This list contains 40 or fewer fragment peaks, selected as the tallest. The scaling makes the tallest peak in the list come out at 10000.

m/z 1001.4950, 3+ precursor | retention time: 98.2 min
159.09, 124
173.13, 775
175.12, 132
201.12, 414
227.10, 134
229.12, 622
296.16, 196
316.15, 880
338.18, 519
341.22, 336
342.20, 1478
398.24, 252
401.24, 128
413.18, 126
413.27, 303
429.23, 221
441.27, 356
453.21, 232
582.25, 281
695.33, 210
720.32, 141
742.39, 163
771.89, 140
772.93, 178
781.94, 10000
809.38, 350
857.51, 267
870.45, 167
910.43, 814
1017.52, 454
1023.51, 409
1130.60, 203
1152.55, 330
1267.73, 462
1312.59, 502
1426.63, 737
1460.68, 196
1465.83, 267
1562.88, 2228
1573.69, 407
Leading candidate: EGQDVVLKPDSEYPEWLFQMNVGPPK, probable, 90%
Elemental formula: C137H204N32O42S
Calculated mass: 3001.4532 Da
Error: +3.3 ppm
Intensity explained: 8%
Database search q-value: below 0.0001
Organism: Bos taurus
Stretches of unproven order: E1-Y13, P14-W16, M20-V22, P24-K26
Assignments:
ion	m/z
imm(W)	159.09
y3	341.22
y4	398.24
y7	742.39
y13(2+)	771.89
y8	870.45
y9	1017.52
y10	1130.60
b13	1460.68
Further peaks fit a co-eluting peptide: SLDLFNC(cam)EITNLEDYR, 2+, precursor 1001.47. Ions: y1 175.12, b2 201.12, b3 316.15, y2 338.18, b4 429.23, y3 453.21, y4 582.25, y5 695.33, y6 809.38, y7 910.43, y8 1023.51, y9 1152.55, y10 1312.59, y11 1426.63, y12 1573.69

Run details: The sample was prepared from Bos taurus. The proteins underwent trypsin digestion. Acquisition: HCD on Q Exactive.